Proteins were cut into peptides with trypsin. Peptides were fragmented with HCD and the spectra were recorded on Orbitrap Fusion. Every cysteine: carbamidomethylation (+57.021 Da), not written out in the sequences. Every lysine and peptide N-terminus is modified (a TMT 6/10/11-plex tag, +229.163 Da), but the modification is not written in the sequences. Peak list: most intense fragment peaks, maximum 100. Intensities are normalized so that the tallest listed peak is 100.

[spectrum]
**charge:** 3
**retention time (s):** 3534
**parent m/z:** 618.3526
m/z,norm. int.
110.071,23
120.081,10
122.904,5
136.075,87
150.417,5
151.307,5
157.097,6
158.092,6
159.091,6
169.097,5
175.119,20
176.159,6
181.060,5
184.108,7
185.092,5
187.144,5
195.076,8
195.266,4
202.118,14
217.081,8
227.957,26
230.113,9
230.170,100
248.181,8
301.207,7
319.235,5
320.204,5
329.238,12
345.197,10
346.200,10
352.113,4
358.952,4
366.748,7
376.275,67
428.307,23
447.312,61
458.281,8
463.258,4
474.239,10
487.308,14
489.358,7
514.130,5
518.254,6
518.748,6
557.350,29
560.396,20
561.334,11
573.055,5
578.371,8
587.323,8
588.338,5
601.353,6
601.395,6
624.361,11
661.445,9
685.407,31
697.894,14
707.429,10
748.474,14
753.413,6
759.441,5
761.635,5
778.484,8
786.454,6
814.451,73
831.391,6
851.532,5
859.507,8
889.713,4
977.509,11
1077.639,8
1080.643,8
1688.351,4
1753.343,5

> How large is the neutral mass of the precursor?
From (m/z − 1.00728) × 3 we get 1852.036 Da.

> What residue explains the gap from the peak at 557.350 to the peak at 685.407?
That is a gap of 128.057, so it matches glutamine (Q) (residue mass 128.059).

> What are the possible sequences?
VVEQEYQSTIAK
Conf.: secure, 99%

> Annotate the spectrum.
136.075 is Y immonium, 230.170 is tag ion, 329.238 is b1+, 376.275 is y1+, 428.307 is b2+, 447.312 is y2+, 557.350 is b3+, 560.396 is y3+, 661.445 is y4+, 685.407 is b4+, 748.474 is y5+, 786.454 is a5+, 814.451 is b5+, 859.507 is y6-NH3+, 977.509 is b6+

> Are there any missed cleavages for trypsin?
The peptide contains none.

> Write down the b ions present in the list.
b1, b2, b3, b4, b5 and b6.

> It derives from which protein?
Histone acetyltransferase type B catalytic subunit (Q4QQC4), residues 390 to 401 (not unique: other genes encoding it, 1).